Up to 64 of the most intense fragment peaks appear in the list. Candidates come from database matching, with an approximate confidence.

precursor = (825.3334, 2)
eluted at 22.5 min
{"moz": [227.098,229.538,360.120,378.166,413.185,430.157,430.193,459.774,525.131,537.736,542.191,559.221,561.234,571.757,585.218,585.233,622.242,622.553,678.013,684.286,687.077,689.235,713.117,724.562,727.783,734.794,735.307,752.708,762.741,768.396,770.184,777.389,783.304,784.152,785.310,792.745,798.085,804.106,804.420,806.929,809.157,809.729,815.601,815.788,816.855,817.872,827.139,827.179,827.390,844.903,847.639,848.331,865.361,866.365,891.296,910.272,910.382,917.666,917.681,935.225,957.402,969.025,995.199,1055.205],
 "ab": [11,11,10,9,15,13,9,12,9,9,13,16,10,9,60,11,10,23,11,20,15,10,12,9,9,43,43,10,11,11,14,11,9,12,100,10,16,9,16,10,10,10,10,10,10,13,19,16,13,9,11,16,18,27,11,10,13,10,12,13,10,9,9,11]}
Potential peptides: {"WQEDPEPEDENVY": "60%"}
Precursor neutral mass: 1648.652 Da
Peak annotations:
865.36,y7
559.22,b4
785.31,b6
378.17,y3-NH3
622.24,y5-NH3
848.33,y7-NH3
542.19,b4-NH3

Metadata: Organism of origin: Mus musculus. Experimental condition: material: pancreas; extract: endogenous peptide extract. The peptides under study were measured in the absence of a protease digestion step. The instrument was timsTOF HT.